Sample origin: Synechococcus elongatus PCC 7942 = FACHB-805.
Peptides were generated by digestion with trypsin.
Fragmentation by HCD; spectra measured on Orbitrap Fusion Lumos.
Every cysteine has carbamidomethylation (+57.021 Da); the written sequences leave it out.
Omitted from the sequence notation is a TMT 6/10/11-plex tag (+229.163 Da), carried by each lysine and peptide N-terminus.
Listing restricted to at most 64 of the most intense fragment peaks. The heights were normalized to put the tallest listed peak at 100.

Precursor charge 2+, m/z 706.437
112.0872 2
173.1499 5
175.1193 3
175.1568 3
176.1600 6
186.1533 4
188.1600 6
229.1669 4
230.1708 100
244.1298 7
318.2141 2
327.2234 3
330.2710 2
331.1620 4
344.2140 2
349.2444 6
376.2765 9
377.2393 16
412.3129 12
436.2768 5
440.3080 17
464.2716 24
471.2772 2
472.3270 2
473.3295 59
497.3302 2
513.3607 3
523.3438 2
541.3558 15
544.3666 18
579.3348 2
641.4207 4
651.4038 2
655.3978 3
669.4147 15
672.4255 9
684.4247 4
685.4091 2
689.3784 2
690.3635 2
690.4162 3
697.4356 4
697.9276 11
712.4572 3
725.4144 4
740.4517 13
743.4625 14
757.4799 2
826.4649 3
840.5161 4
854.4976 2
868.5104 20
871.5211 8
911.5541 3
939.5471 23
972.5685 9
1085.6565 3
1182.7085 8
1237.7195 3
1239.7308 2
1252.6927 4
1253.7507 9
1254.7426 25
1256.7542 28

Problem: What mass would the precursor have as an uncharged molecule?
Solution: Take the m/z, subtract 1.00728, multiply what remains by 2, and you get 1410.859 Da.

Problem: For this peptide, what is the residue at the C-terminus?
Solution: K, lysine.

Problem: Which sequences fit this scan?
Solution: {"PLTQAQAPK": 0.99}

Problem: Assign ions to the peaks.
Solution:
- whole tag, 230.1708
- b1, 327.2234
- y1, 376.2765
- a2, 412.3129
- b2, 440.3080
- y2, 473.3295
- a3, 513.3607
- b3-H2O, 523.3438
- b3, 541.3558
- y3, 544.3666
- a4, 641.4207
- b4-H2O, 651.4038
- y4-NH3, 655.3978
- b4, 669.4147
- y4, 672.4255
- prec-H2O^2+, 697.4356
- prec-NH3^2+, 697.9276
- a5, 712.4572
- b5, 740.4517
- y5, 743.4625
- a6, 840.5161
- y6-NH3, 854.4976
- b6, 868.5104
- y6, 871.5211
- a7, 911.5541
- b7, 939.5471
- y7, 972.5685
- y8, 1085.6565

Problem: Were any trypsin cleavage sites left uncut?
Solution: None present.

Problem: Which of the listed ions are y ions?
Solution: y1, y2, y3, y4, y5, y6, y7 and y8.

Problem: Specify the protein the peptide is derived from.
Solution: Iron deficiency-induced protein A (idiA, Q31L64), residues 112 to 120.

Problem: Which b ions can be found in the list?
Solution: b1, b2, b3, b4, b5, b6 and b7.